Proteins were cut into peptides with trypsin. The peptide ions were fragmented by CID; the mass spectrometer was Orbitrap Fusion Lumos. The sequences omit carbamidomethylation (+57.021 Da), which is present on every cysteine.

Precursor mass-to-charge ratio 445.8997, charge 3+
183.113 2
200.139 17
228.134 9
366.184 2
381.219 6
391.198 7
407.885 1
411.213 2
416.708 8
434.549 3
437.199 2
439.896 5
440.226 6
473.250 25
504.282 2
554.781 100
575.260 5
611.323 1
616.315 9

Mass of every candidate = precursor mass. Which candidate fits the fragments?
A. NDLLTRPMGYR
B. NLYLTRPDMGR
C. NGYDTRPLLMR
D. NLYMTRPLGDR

Answer: B
How many b and y ions match? 1 for A, 10 for B, 1 for C and 5 for D.

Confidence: 99%
Explained peaks:
- a2, 200.139
- b2, 228.134
- y6^2, 366.184
- b6^2, 381.219
- b3, 391.198
- y10^3, 407.885
- y7^2, 416.708
- precursor-H2O^3, 439.896
- precursor-NH3^3, 440.226
- y8^2, 473.250
- b4, 504.282
- y9^2, 554.781
- y5, 575.260
- y10^2, 611.323